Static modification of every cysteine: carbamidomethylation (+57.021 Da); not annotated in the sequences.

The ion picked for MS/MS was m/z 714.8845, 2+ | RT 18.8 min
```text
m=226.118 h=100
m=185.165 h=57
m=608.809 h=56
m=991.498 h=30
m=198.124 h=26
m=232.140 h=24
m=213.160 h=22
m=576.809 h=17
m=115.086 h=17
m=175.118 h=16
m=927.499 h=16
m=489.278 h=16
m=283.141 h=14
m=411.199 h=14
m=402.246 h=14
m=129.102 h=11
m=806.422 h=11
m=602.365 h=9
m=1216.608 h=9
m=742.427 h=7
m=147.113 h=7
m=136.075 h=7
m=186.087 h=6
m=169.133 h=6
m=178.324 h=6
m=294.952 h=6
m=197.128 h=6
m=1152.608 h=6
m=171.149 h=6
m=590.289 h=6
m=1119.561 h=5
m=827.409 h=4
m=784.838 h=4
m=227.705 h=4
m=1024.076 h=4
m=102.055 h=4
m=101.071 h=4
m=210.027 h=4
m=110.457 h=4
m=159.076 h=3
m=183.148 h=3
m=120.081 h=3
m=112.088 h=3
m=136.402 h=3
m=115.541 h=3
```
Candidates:
* VLPQGQGM[+15.9949]LSGIGR [0.99]
Chemical formula: C60H105N19O19S
Monoisotopic mass: 1427.7555 Da
Mass error: -0.7 ppm
Share of listed intensity explained: 79%
From protein: Nuclear pore complex protein Nup133 (XELAEV_18018579mg, A0A974DD84)
Taxon: Xenopus laevis
Measured neutral mass: 1427.754 Da
Peak identities:
immonium Q	101.071
immonium R-NH3	112.088
y1	175.118
a2	185.165
QG internal	186.087
PQ-CO internal	198.124
b2	213.160
PQ internal	226.118
y2	232.140
PQG internal	283.141
y4	402.246
PQGQ internal	411.199
y5	489.278
y12-CH4SO++	576.809
y6	602.365
y12++	608.809
y8	806.422
b8	827.409
y10-CH4SO	927.499
y10	991.498
y11	1119.561
y12-CH4SO	1152.608
y12	1216.608

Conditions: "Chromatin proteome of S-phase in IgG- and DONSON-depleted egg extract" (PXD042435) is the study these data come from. Sample: Xenopus laevis. Digestion protease: trypsin. Instrument used: Orbitrap Fusion Lumos.